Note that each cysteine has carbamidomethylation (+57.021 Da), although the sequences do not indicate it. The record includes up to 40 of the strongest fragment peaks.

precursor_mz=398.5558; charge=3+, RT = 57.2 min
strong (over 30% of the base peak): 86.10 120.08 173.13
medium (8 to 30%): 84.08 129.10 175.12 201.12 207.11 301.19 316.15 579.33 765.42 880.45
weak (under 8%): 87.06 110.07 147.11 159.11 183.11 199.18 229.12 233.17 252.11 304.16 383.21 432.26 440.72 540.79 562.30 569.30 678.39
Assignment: ISLDSVFKER, probability 99%
Formula: C53H88N14O17 | Monoisotopic mass: 1192.6452 Da | Bonds covered: 9 of 9 | From protein: Band 7 domain-containing protein (DPMN_116482, A0A9D4KNN3) | Position in protein: 137-146
Explained peaks:
86.10 → Imm-L/I
173.13 → a_2+
120.08 → Imm-F
880.45 → y_7+
579.33 → y_4+
765.42 → y_6+
175.12 → y_1+
201.12 → b_2+
84.08 → Imm-K-NH3
316.15 → int. SLD
678.39 → y_5+
540.79 → y_9++
432.26 → y_3+
383.21 → y_6++
183.11 → b_2-H2O+
229.12 → int. LD
562.30 → y_4-NH3+
304.16 → y_2+

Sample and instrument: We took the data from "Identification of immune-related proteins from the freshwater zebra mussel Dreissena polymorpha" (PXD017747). This sample is of Dreissena polymorpha origin. Protease used: trypsin. Run on Q Exactive HF.